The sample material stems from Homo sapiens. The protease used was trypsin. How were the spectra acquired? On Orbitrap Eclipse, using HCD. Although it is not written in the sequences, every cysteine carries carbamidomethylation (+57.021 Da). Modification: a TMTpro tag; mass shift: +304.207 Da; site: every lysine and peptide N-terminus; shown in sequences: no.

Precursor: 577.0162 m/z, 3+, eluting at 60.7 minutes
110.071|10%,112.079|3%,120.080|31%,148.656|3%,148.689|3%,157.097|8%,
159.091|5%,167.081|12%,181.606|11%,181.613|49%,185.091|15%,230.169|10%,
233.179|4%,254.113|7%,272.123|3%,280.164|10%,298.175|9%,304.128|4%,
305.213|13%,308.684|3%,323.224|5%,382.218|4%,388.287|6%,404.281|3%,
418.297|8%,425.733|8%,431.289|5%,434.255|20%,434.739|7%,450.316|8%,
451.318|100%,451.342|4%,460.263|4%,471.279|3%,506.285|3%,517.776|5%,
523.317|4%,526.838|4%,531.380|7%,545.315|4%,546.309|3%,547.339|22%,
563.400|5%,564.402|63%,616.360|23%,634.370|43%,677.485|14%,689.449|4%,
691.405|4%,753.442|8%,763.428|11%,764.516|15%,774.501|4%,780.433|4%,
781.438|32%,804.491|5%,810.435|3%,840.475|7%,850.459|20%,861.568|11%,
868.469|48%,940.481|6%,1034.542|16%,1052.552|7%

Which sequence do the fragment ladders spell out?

The precursor, m/z 577.0162 with charge state 3+, has neutral mass 1728.027 Da.

y ions, from the C-terminus, starting at water plus a proton (19.018):
y1 451.318: +432.300 = K(+304.21)
y2 564.402: +113.084 = L/I
y3 677.485: +113.083 = L/I
y4 764.516: +87.031 = S
y5 861.568: +97.052 = P
Step from the final y ion to the whole peptide (MH+): 867.47 = an unread stretch

b ladder, read from the N-terminal end, beginning with a proton (1.007):
b1 434.255: +433.248 = E with the terminal +304.21
b2 547.339: +113.084 = L/I
b3 634.370: +87.031 = S
b4 781.438: +147.068 = F
b5 868.469: +87.031 = S
b7 1052.552: +184.083 = a mass that would fit P + S
From the last b ion to the whole peptide (MH+ - H2O): 658.47 = an unread stretch

ELSFSPSLLK, calculated mass 1728.032 Da, is the peptide that was matched. These steps cannot tell L from I.

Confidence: 99%
What each peak is:
451.318,y1
564.402,y2
677.485,y3
764.516,y4
861.568,y5
431.289,y5 2+
434.255,b1
547.339,b2
634.370,b3
781.438,b4
868.469,b5
1052.552,b7
616.360,b3-H2O
763.428,b4-H2O
850.459,b5-H2O
1034.542,b7-H2O
753.442,a4
840.475,a5
157.097,int. SP-CO
167.081,int. SP-H2O
185.091,int. SP
254.113,int. SPS-H2O
272.123,int. SPS
280.164,int. PSL-H2O
298.175,int. PSL
120.080,imm. F
305.213,cleaved tag